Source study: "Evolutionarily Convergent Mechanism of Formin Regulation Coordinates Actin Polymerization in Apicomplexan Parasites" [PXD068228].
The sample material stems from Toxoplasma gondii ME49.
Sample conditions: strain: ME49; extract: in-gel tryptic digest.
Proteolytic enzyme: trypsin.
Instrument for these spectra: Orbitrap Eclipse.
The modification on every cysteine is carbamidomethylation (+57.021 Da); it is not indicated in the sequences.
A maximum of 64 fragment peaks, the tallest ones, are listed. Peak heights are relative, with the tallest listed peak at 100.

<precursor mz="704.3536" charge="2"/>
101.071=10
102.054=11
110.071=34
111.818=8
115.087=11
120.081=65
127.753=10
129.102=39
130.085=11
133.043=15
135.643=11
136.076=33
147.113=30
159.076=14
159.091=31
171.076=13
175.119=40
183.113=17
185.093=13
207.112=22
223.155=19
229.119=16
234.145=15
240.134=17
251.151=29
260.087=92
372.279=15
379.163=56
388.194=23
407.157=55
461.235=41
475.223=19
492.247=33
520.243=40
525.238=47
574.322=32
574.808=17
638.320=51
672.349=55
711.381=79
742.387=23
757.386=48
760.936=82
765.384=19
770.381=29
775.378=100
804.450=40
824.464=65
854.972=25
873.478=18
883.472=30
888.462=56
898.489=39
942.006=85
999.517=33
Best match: SGDFILHIGSM(ox)SK (confidence 99%)
Elemental formula: C61H98N16O20S
Calculated mass: 1406.6864 Da
Mass error: +4.4 ppm
Share of listed intensity explained: 59%
Bond coverage: 8 of 12
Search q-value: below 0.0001
Protein: Alanine--tRNA ligase (TGME49_219540, S8EMZ1)
Observed mass: 1406.693 Da
Order not shown by the fragments: S1-D3, G9-M11
Assignments: 147.11 -> y1, 234.15 -> y2, 525.24 -> y5, 638.32 -> y6, 775.38 -> y7, 388.19 -> y7 2+, 888.46 -> y8, 574.81 -> y10 2+, 260.09 -> b3, 407.16 -> b4, 520.24 -> b5, 770.38 -> b7, 883.47 -> b8, 129.10 -> y1-H2O, 130.09 -> y1-NH3, 461.24 -> y5-CH4SO, 574.32 -> y6-CH4SO, 711.38 -> y7-CH4SO, 824.46 -> y8-CH4SO, 379.16 -> a4, 492.25 -> a5, 742.39 -> a7, 672.35 -> precursor-CH4SO 2+, 110.07 -> imm(H), 120.08 -> imm(F)